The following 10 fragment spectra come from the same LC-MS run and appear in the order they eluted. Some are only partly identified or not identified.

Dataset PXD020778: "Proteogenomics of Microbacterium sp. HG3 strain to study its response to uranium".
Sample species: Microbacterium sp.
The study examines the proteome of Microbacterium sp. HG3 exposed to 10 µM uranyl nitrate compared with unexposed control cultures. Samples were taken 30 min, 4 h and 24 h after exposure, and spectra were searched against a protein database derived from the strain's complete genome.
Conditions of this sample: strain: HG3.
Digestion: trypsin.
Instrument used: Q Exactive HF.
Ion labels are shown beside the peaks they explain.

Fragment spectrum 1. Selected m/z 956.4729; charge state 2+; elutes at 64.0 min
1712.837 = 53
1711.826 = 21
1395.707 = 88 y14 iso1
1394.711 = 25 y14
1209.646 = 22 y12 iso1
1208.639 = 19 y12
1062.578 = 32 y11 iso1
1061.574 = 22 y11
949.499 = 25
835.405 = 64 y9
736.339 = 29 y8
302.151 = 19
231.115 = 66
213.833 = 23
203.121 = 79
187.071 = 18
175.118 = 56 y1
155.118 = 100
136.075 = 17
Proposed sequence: SDGEKGEFLIVTGMSGAGR with an M+1 precursor
Confidence in the match: good
Runners-up: nothing close
Theoretical neutral mass: 1909.9204 Da

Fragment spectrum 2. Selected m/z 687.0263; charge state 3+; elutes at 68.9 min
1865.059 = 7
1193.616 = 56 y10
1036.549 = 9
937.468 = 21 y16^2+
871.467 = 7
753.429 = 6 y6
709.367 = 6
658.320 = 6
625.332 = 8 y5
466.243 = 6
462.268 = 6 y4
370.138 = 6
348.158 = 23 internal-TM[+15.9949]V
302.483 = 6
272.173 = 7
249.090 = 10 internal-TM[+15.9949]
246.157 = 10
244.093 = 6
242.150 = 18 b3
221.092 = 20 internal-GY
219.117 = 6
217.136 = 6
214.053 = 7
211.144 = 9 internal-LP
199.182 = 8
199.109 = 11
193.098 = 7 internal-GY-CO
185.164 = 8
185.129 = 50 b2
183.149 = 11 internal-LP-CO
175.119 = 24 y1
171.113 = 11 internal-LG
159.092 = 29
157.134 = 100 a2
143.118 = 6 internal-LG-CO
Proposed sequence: ALGYTM[+15.9949]VLPLDDKYSVTR with an M+1 precursor
Confidence in the match: good
Runners-up: nothing close
Theoretical neutral mass: 2057.0503 Da

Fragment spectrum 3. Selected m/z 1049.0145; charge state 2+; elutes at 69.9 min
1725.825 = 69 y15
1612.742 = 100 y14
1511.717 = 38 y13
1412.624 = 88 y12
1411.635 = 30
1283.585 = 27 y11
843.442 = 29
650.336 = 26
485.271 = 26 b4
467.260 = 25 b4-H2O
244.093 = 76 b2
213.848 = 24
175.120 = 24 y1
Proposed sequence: DQKLTVENSDTAWTN[+0.9840]AFR
Confidence in the match: tentative
Runners-up: DQKLTVEN[+0.9840]SDTAWTNAFR [speculative]; DQKLTVENSDTAWTNAFR with an M+1 precursor [speculative]
Either deamidation, or the instrument picked a heavier isotope.

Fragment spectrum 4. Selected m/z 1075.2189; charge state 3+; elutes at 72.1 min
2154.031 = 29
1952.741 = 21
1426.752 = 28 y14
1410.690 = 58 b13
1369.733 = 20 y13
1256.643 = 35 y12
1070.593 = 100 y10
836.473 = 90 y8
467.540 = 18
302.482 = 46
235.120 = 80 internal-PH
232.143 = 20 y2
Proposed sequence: IDDARQEPETAALWSLGLGEPHPVSAIHGR with an M+1 precursor
Confidence in the match: tentative
Runners-up: nothing close

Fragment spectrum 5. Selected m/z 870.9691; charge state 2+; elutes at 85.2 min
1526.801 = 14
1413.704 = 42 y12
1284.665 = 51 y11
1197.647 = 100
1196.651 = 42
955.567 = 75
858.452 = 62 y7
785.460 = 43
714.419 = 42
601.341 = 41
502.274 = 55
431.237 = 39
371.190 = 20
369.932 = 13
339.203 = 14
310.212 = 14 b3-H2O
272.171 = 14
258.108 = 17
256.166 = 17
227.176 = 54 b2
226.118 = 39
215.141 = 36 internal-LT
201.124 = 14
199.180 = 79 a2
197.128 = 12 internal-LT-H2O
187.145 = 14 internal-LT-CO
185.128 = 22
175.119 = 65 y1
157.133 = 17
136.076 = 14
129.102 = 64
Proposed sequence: LLTESPQ[+0.9840]LPILEC[+57.0215]AR
Confidence in the match: fair
Runners-up: nothing close

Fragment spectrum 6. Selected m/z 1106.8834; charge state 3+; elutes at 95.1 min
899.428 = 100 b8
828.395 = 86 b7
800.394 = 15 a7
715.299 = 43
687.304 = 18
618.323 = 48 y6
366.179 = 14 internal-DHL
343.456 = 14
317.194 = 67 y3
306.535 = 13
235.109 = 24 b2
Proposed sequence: SFIDDHLAPTGVISEGDFDRVVITDSVDAAR with an M+1 precursor
Confidence in the match: tentative
Runners-up: nothing close

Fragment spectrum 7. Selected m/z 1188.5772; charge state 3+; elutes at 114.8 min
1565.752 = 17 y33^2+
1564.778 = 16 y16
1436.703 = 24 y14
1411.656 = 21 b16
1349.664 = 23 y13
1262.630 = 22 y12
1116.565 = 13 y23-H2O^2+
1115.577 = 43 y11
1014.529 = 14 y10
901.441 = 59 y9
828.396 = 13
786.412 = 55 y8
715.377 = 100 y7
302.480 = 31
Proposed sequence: GTESGLSGGGGYAAFVM[+15.9949]PTVAAGASSFTLDAPAGSLDR with an M+2 precursor
Confidence in the match: good
Runners-up: nothing close
Theoretical neutral mass: 3560.6729 Da

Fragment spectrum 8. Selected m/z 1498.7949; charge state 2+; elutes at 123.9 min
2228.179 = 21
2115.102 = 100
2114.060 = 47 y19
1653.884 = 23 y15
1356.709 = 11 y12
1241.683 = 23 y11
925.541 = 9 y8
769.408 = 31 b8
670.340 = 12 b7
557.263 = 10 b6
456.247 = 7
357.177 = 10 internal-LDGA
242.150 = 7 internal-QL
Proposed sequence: AELDGALVIPFSEPTVDSQTPGIEQLLR with an M+1 precursor
Confidence in the match: good
Runners-up: nothing close
Theoretical neutral mass: 2994.5550 Da

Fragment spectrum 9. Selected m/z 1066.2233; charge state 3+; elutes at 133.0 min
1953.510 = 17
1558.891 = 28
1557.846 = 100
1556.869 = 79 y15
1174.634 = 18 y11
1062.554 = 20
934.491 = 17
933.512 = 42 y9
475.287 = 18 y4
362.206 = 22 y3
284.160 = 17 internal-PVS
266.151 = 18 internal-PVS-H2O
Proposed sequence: QQTFLEMIASENFVPVSVLQSQGSVLTNK with an M+2 precursor
Confidence in the match: tentative
Runners-up: QRGFLEM[+15.9949]IASENFVPVSVLQSQGSVLTNK with an M+2 precursor [speculative]
More than one sequence is compatible with the scan.

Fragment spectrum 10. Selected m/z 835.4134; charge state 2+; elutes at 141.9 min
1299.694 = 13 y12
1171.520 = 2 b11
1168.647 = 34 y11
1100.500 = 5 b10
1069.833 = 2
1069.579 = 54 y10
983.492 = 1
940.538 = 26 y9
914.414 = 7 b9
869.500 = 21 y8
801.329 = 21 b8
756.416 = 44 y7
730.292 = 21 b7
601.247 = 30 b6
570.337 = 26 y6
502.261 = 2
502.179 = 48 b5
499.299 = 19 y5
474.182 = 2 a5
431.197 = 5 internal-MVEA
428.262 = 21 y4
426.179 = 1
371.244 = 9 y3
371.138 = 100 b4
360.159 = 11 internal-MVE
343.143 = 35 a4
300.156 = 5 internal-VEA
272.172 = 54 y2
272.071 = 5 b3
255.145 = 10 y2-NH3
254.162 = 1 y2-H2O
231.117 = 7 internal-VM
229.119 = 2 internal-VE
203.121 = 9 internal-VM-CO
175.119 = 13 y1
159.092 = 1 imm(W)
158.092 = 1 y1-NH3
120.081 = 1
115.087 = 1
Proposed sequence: C[+39.9949]GAVMVEALWAAGVPR
Confidence in the match: fair
Runners-up: nothing close